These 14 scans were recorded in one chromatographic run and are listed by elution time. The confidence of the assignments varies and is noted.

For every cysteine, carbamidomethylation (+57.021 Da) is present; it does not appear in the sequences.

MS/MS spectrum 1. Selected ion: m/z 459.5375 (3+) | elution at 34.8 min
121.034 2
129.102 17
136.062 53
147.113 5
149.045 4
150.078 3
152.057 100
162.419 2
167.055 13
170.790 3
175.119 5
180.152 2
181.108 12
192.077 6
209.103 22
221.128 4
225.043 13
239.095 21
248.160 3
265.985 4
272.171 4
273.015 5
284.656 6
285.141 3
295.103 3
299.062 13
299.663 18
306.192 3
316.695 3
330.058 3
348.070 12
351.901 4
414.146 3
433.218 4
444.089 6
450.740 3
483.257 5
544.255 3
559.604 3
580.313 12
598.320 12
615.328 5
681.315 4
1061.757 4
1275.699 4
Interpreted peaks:
ion	m/z
y1	147.11
y2	248.16
b2	209.10
b5	544.26
b6	681.32
y1-H2O	129.10
y6-H3PO4	598.32
y6-H3PO4^2	299.66
a2	181.11
Top hit: AHTFSHPPS(ph)STK
Estimated confidence: 0.50
Close rivals: AHTFSHPPSS(ph)TK, probability 0.40
Taxon: Homo sapiens

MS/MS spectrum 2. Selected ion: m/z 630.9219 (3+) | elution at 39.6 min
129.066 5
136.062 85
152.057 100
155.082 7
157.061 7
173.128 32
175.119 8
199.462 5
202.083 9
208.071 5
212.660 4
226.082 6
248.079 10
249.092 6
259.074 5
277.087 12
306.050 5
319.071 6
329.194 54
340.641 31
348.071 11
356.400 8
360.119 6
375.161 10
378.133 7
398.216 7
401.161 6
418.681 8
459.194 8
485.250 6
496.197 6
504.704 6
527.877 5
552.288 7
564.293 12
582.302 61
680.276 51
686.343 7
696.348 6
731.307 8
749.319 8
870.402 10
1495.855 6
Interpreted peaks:
ion	m/z
y1	175.12
y3	329.19
y4	496.20
y6	680.28
y6^2	340.64
b2	277.09
b3	378.13
b7	749.32
y4-H3PO4	398.22
y5-H3PO4	485.25
y6-H3PO4	582.30
y7-H3PO4	696.35
y9-H3PO4	870.40
b2-H2O	259.07
b3-H2O	360.12
b4-H2O	459.19
b7-H2O	731.31
a2	249.09
int(PG)	155.08
int(SN)	202.08
Top hit: M(ox)ETVSNASSSSNPSS(ph)PGR
Estimated confidence: 0.98
Close rivals: -
Mods: oxidation on M1 and phosphorylation on S15
Formula: C69H116N23O35PS
Matched intensity: 47%
Cleavages seen: 7 of 17
Taxon: Homo sapiens
Residues the ladder does not order: M1-E2, V4-A7, S8-N12, P13-S14, P16-G17

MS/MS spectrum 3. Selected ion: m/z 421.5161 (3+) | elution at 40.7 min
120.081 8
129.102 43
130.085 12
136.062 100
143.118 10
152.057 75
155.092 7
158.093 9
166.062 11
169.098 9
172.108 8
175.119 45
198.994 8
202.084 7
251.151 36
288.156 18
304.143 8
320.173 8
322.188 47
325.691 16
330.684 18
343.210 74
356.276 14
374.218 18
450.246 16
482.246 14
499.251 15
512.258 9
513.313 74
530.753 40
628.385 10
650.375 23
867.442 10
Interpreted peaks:
ion	m/z
y1	175.12
y3	343.21
y3^2	172.11
y5	513.31
y6	650.38
y6^2	325.69
y7^2	374.22
b2	202.08
y1-NH3	158.09
y9-H3PO4^2	482.25
Top hit: SNM(ox)S(ph)PHGLPAR
Estimated confidence: 0.98
Close rivals: -
Mods: oxidation on M3 and phosphorylation on S4
Formula: C48H80N17O19PS
Matched intensity: 35%
Cleavages seen: 6 of 10
Taxon: Homo sapiens
Residues the ladder does not order: S1-N2, M3-S4, G7-L8, P9-A10

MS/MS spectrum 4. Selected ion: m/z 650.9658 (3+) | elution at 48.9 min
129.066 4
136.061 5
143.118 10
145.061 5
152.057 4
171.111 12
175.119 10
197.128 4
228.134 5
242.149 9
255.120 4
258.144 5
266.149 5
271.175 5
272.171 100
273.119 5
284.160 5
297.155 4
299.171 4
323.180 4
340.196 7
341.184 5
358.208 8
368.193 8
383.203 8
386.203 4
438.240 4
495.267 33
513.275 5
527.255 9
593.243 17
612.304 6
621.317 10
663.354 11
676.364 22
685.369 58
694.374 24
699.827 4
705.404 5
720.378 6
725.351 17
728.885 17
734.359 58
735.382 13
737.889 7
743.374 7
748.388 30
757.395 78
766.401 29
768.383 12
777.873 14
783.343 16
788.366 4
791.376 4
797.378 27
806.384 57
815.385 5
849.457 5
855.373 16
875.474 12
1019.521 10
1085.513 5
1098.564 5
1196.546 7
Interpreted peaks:
ion	m/z
y1	175.12
y2	272.17
y5	593.24
y13^2	783.34
y15^2	855.37
b2	129.07
b3	242.15
b4	299.17
b5	386.20
b7	612.30
y5-H3PO4	495.27
y10-H3PO4	1085.51
y11-H3PO4^2	621.32
y13-H3PO4^2	734.36
y14-H3PO4^2	777.87
y15-H3PO4^2	806.38
b5-H2O	368.19
b16-H3PO4^2	791.38
a4	271.18
a5	358.21
int(GL-CO)	143.12
int(GS)	145.06
int(GL)	171.11
int(GLG)	228.13
int(LGS)	258.14
int(PER)	383.20
int(PERPPK)	705.40
Top hit: AGLGSPERPPKTS(ph)PGS(ph)PR
Estimated confidence: 0.85
Close rivals: AGLGSPERPPKT(ph)SPGS(ph)PR, probability 0.15
Mods: phosphorylation on S13 and phosphorylation on S16
Formula: C76H129N25O31P2
Matched intensity: 48%
Cleavages seen: 8 of 17
Taxon: Homo sapiens
Residues the ladder does not order: A1-G2, P6-E7, R8-S13, P14-S16

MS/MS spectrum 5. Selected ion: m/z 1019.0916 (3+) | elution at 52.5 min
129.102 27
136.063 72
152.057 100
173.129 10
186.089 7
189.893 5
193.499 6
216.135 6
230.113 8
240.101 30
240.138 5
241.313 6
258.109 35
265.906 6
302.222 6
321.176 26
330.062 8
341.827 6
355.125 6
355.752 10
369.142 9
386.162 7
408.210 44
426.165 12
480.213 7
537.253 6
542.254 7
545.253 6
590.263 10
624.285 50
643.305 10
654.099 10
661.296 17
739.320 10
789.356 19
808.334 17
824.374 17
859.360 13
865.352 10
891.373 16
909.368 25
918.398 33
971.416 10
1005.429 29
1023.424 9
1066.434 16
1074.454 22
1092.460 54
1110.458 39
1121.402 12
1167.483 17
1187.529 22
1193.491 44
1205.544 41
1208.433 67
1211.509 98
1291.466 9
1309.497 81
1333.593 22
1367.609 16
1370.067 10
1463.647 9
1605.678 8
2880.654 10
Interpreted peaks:
ion	m/z
y3	321.18
y4	408.21
y5	537.25
y6	624.29
y7	739.32
y10	1121.40
y11	1208.43
y12	1309.50
b2	216.14
b4^2	230.11
b5	590.26
b6	661.30
b7	789.36
b8	918.40
b9	1005.43
b10	1092.46
b11	1205.54
b12	1333.59
b15^2	824.37
y1-H2O	129.10
y8-H3PO4	808.33
y9-H3PO4	909.37
y10-H3PO4	1023.42
y11-H3PO4	1110.46
y12-H3PO4	1211.51
y12-H2O	1291.47
y14-H3PO4	1367.61
b10-H2O	1074.45
b11-H2O	1187.53
int(QG)	186.09
int(QE)	258.11
Top hit: SKENMAQESSIQEQGVTSNTS(ph)DSESSSK
Estimated confidence: 0.95
Close rivals: SKENMAQESSIQEQGVTSNT(ph)SDSESSSK, probability 0.05
Mods: phosphorylation on S21
Formula: C115H192N35O58PS
Matched intensity: 63%
Cleavages seen: 19 of 27
Residues the ladder does not order: S1-K2, E3-N4, E13-G15, N19-S21, S26-K28

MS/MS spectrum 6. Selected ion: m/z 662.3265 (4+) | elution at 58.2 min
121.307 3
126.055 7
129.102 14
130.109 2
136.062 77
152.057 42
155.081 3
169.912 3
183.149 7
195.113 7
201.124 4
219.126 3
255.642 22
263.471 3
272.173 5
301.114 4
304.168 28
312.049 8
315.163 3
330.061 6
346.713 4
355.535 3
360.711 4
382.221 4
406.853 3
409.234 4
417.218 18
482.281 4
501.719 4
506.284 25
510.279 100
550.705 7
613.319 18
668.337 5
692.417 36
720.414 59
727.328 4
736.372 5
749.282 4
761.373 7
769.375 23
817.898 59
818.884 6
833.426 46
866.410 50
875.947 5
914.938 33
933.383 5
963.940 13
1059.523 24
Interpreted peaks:
ion	m/z
y2	272.17
y3	409.23
y4	506.28
y6	736.37
y7	833.43
y7^2	417.22
y9	1059.52
y17^2	963.94
b4	382.22
b5	510.28
b5^2	255.64
b6^2	304.17
b7	720.41
b7^2	360.71
y14-H3PO4^2	769.38
y15-H3PO4^2	817.90
a5	482.28
a7	692.42
int(PG)	155.08
int(PP)	195.11
Top hit: RPGAQPLPPPPPSQS(ph)PEPTEPHPR
Estimated confidence: 0.85
Close rivals: RPGAQPLPPPPPS(ph)QSPEPTEPHPR, probability 0.15
Mods: phosphorylation on S15
Formula: C114H177N34O37P
Matched intensity: 59%
Cleavages seen: 10 of 23
Taxon: Homo sapiens
Residues the ladder does not order: R1-A4, P8-S15, P16-E17, T19-E20, P23-R24

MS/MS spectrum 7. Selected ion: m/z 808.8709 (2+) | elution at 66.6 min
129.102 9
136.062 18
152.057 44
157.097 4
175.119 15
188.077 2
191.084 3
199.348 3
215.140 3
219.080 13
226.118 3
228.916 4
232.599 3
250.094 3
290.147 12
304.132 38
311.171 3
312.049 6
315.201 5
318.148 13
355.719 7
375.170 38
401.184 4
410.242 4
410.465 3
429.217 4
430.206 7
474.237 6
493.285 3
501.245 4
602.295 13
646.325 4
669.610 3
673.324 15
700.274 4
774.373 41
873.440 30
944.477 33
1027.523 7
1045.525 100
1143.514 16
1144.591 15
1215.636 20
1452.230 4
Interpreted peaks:
ion	m/z
y1	175.12
y2	290.15
y6	700.27
y11	1143.51
b2	157.10
b3	304.13
b4	375.17
b5	474.24
b7	646.33
y4-H3PO4	430.21
y5-H3PO4	501.25
y6-H3PO4	602.30
y7-H3PO4	673.32
y8-H3PO4	774.37
y9-H3PO4	873.44
y10-H3PO4	944.48
y11-H3PO4	1045.53
y12-H3PO4	1144.59
y13-H3PO4	1215.64
b4-CH4SO	311.17
b5-CH4SO	410.24
a2	129.10
int(M(ox)A-CO)	191.08
int(M(ox)A)	219.08
int(VM(ox)A)	318.15
Top hit: GVM(ox)AVTAVTATAAS(ph)DR
Estimated confidence: 0.98
Close rivals: -
Mods: oxidation on M3 and phosphorylation on S14
Formula: C62H110N19O27PS
Matched intensity: 78%
Cleavages seen: 8 of 15
Taxon: Homo sapiens
Residues the ladder does not order: G1-V2, T6-A7, V8-A10, T11-S14

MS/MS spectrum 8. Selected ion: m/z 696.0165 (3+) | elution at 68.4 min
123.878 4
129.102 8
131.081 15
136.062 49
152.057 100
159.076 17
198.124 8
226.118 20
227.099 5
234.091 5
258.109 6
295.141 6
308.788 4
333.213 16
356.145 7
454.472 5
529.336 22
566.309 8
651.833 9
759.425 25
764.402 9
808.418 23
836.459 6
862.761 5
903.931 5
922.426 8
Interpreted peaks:
ion	m/z
y3	333.21
y5	529.34
y8	922.43
y14^2	808.42
b2	159.08
y1-H2O	129.10
y14-H3PO4^2	759.43
a2	131.08
int(PAFHL)	566.31
Top hit: SASPQPAFHLKPDT(ph)PVSVK
Estimated confidence: 0.90
Close rivals: -
Mods: phosphorylation on T14
Formula: C91H145N24O30P
Matched intensity: 36%
Cleavages seen: 5 of 18
Taxon: Homo sapiens
Residues the ladder does not order: S1-A2, S3-Q5, P6-K11, P12-T14, P15-V16, S17-K19

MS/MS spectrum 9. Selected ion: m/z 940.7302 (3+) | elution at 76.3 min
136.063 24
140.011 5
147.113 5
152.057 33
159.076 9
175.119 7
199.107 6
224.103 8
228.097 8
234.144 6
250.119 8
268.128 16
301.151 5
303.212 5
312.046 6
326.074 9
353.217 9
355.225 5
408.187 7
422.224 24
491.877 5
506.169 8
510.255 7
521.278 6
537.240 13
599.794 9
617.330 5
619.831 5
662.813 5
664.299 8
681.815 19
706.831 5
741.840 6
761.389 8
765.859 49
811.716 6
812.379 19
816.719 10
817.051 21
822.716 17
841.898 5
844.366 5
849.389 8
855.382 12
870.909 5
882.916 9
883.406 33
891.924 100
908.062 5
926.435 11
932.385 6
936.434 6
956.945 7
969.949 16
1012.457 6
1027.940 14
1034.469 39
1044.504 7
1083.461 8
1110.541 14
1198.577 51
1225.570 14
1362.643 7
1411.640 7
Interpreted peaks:
ion	m/z
y1	147.11
y2	234.14
y4	422.22
y7	812.38
y8	883.41
y10	1110.54
y11	1225.57
y12	1362.64
y12^2	681.82
y14^2	765.86
y19^2	1027.94
b2	159.08
b3	326.07
y20-H2O^2	1083.46
b3-H3PO4	228.10
b5-H2O	506.17
p-H3PO4^3	908.06
Top hit: SAS(ph)PTIEAQGTS(ph)PAHDNIAFQDSTSK
Estimated confidence: 0.65
Close rivals: SAS(ph)PTIEAQGT(ph)SPAHDNIAFQDSTSK, probability 0.15

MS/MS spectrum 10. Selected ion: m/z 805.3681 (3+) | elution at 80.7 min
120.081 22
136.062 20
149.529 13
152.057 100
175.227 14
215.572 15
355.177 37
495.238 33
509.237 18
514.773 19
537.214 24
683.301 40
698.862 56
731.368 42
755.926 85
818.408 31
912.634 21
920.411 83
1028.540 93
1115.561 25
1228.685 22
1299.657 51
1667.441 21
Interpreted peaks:
ion	m/z
y6	731.37
y7	818.41
y9	1028.54
y9^2	514.77
y10	1115.56
y12	1299.66
y13^2	698.86
b7	683.30
b10-H3PO4	920.41
Top hit: APAGQEEPGT(ph)PPSSPLSAEQLDR
Estimated confidence: 0.90
Close rivals: -
Mods: phosphorylation on T10
Formula: C98H157N28O41P
Matched intensity: 50%
Cleavages seen: 7 of 22
Taxon: Homo sapiens
Residues the ladder does not order: A1-E7, P8-T10, P12-S13, P15-L16, A18-R23

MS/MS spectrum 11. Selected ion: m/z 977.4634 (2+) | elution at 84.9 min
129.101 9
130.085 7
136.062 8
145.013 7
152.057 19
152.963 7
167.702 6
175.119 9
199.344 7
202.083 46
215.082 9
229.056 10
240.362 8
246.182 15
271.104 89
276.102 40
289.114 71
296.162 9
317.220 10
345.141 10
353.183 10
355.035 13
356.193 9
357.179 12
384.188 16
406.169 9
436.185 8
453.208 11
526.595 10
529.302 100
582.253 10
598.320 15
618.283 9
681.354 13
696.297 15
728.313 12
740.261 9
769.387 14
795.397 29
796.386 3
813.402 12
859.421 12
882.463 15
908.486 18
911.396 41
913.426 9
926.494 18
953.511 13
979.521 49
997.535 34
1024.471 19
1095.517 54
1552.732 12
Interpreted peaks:
ion	m/z
y2	246.18
y3	317.22
y5	529.30
y6	696.30
y8	911.40
y9	1024.47
y10	1095.52
y14	1552.73
b2	202.08
b3	289.11
b6	618.28
b8	859.42
y1-NH3	130.09
y6-H3PO4	598.32
y8-H3PO4	813.40
y9-H3PO4	926.49
y10-H3PO4	997.54
b3-H2O	271.10
b4-H2O	384.19
b7-H2O	728.31
b9-NH3	913.43
int(SEQ)	345.14
Top hit: SNSLSEQLAINTS(ph)PDAVK
Estimated confidence: 0.99
Close rivals: -
Mods: phosphorylation on S13
Formula: C78H133N22O34P
Matched intensity: 61%
Cleavages seen: 11 of 17
Taxon: Homo sapiens
Residues the ladder does not order: S1-N2, S5-E6, Q7-L8, N11-T12, P14-D15, V17-K18

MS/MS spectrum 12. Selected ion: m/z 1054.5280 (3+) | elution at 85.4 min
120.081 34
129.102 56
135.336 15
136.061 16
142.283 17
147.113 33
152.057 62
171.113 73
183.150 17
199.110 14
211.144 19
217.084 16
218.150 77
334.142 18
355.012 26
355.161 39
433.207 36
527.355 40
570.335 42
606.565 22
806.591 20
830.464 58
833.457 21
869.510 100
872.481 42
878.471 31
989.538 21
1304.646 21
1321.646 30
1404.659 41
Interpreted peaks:
ion	m/z
y1	147.11
y2	218.15
y5	527.36
y9	869.51
y13	1321.65
b2	171.11
b4	433.21
b15^2	830.46
y1-H2O	129.10
int(PL-CO)	183.15
int(PT)	199.11
int(PL)	211.14
int(AFD)	334.14
int(PEQ)	355.16
immonium F	120.08
Top hit: VAFDPEQKPLHGVLKT(ph)PTSS(ph)PASSPLVAK
Estimated confidence: 0.50
Close rivals: VAFDPEQKPLHGVLKT(ph)PTS(ph)SPASSPLVAK, probability 0.10; VAFDPEQKPLHGVLKTPTS(ph)S(ph)PASSPLVAK, probability 0.10; VAFDPEQKPLHGVLKTPT(ph)SS(ph)PASSPLVAK, probability 0.10

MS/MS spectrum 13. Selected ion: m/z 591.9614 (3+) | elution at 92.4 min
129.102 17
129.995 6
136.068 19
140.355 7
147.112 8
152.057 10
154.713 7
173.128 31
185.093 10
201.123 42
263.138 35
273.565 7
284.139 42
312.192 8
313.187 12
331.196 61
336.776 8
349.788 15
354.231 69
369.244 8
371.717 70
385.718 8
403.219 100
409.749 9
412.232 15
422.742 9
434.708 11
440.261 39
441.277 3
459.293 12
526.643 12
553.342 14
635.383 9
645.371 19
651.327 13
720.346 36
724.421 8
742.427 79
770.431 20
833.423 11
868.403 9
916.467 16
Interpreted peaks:
ion	m/z
y1	147.11
y3	331.20
y4	459.29
y5	645.37
y6	742.43
y6^2	371.72
b5	651.33
y1-H2O	129.10
y3-H2O	313.19
y4-H2O	441.28
y6-H2O	724.42
b4-H3PO4	440.26
b5-H3PO4	553.34
b6-H3PO4	720.35
b7-H3PO4	833.42
int(PS)	185.09
int(PW)	284.14
int(LTP)	312.19
int(PWK)	412.23
Top hit: RTS(ph)IIS(ph)LTPWKPSK
Estimated confidence: 0.50
Close rivals: RT(ph)SIIS(ph)LTPWKPSK, probability 0.20; RTS(ph)IISLT(ph)PWKPSK, probability 0.20; RT(ph)SIISLT(ph)PWKPSK, probability 0.10
Taxon: Homo sapiens

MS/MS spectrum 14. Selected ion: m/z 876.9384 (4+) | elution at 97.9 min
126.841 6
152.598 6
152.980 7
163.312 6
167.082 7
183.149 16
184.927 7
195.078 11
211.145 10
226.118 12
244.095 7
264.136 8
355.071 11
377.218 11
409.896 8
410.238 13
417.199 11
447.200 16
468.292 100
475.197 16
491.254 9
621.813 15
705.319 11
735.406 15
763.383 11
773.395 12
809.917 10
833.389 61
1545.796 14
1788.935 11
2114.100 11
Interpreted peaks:
ion	m/z
y4	468.29
y7	833.39
y7^2	417.20
y11^2	621.81
b18	1788.94
y7-H3PO4	735.41
y15-H3PO4^2	809.92
b3-H2O	226.12
int(PL-CO)	183.15
int(PL)	211.15
int(PQAL)	410.24
int(PS(ph)PL)	475.20
Top hit: GSVPSPSPRPQALDATQVPS(ph)PLPLAQPST(ph)PPVR
Estimated confidence: 0.35
Close rivals: GSVPSPSPRPQALDATQVPS(ph)PLPLAQPS(ph)TPPVR, probability 0.15

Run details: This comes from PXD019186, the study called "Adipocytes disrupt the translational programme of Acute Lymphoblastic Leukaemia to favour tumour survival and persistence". This one is from Homo sapiens. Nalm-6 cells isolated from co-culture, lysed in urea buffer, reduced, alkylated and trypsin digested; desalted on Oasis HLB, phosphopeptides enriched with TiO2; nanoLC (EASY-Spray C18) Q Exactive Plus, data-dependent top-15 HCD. Recorded for this sample: strain: Nalm-6; material: leukaemia cells isolated from co-culture; health: acute lymphoblastic leukaemia; medium: RPMI 1640 with 10% FBS; extract: phosphopeptides (TiO2 enrichment). The peptides result from digestion with trypsin.